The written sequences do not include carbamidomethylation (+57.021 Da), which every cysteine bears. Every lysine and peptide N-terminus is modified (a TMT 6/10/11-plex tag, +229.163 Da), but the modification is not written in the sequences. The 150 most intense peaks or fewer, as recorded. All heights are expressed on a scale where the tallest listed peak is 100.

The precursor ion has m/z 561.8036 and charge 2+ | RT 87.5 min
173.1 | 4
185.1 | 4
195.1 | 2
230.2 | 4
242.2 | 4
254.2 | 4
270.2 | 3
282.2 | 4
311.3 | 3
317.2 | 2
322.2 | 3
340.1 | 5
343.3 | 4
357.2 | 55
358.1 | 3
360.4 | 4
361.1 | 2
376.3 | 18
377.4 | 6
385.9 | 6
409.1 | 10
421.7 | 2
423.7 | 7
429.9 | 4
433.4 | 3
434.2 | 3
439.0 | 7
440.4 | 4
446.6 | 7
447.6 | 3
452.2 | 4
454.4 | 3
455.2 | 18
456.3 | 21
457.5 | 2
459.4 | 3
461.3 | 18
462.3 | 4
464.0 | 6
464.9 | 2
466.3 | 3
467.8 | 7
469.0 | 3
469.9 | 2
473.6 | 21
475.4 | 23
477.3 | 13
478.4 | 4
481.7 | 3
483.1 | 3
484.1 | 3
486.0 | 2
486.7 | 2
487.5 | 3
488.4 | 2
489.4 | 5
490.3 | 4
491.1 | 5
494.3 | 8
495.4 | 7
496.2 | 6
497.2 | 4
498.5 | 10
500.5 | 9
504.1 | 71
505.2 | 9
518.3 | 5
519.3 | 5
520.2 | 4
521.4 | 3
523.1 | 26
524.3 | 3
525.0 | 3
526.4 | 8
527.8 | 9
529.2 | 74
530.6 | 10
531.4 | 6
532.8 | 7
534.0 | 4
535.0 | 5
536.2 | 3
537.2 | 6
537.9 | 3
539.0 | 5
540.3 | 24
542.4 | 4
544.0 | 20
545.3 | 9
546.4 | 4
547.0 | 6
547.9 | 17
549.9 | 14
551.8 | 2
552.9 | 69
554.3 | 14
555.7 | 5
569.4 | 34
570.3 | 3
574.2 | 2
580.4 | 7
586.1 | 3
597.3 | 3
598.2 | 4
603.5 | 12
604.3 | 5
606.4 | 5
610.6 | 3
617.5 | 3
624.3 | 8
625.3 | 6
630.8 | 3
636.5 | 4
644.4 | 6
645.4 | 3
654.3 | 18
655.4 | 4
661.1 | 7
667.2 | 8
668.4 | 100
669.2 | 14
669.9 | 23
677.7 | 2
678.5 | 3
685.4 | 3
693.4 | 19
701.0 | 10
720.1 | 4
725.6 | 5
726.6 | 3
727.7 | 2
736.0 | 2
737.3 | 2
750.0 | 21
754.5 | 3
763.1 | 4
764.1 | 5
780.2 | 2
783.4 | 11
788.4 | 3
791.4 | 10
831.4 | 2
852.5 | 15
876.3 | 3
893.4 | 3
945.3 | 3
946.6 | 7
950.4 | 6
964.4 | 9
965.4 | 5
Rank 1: ILLVDS(ph)PG [99%]
Modifications: phosphorylation on S6
Molecular formula: C45[13C]4H85N9[15N]O17P
Monoisotopic mass: 1121.5936 Da
Error: -0.9 ppm
Explained intensity: 28%
Cleavages seen: 6 of 7
From protein: General transcription factor 3C polypeptide 4 (GTF3C4, Q9UKN8)
Organism: Homo sapiens
Precursor neutral mass: 1121.593 Da
Stretches of unproven order: P7-G8
Peak labels:
y(2)	173.1
y(3)-H3PO4	242.2
y(3)	340.1
b(1)	343.3
y(4)-H3PO4	357.2
y(4)-H3PO4 M+1	358.1
y(4)	455.2
b(2) or y(5)-H3PO4	456.3
precursor-H2O++	552.9
y(5)	554.3
b(3)	569.4
b(3) M+1	570.3
y(6)	667.2
b(4)	668.4
b(5)	783.4
b(6)-H3PO4	852.5
b(6)	950.4

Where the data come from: Organism(s): Homo sapiens. Cleavage enzyme: trypsin. Instrument: Orbitrap Fusion Lumos, CID. Fragment m/z values are accurate only to about 0.5.